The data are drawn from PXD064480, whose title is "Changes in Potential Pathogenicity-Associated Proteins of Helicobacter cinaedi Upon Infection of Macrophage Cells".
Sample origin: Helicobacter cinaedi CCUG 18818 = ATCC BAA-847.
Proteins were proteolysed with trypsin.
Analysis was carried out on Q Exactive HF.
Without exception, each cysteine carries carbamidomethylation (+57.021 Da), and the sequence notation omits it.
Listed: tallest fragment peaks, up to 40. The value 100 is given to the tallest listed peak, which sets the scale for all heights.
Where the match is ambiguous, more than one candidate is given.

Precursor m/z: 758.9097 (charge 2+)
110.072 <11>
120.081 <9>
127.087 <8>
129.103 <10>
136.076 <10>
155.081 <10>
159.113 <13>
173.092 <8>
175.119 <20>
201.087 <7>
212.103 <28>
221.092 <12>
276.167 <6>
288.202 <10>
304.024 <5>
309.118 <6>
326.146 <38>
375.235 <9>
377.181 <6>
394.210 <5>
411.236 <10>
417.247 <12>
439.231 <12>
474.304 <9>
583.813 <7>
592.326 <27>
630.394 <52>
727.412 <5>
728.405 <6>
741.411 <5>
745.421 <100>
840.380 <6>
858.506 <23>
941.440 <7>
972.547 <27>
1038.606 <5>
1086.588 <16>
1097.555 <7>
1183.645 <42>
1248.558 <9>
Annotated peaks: y1 (175.119), y2 (276.167), y3 (375.235), y4 (474.304), y6 (630.394), y7 (745.421), y8 (858.506), y9 (972.547), y10 (1086.588), y11 (1183.645), y11++ (592.326), b2 (221.092), y7-H2O (727.412), y11-NH3++ (583.813), internal PN (212.103), internal PNN (326.146), internal IPNN (439.231), imm. Y (136.076)
Best match: YGIPNNIN[Deamidated]GVVVTR (prob. 99%)
Monoisotopic mass: 1515.8045 Da; Precursor error: +0.2 ppm; Share of listed intensity explained: 71%; Bond coverage: 11 of 13; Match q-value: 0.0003; Protein: Serine protease Do (htrA, A0AAI8QHA8); Position in protein: 408-421; Neutral mass: 1515.805 Da; Residues whose order the peaks leave open: Y1-G2, G9-V10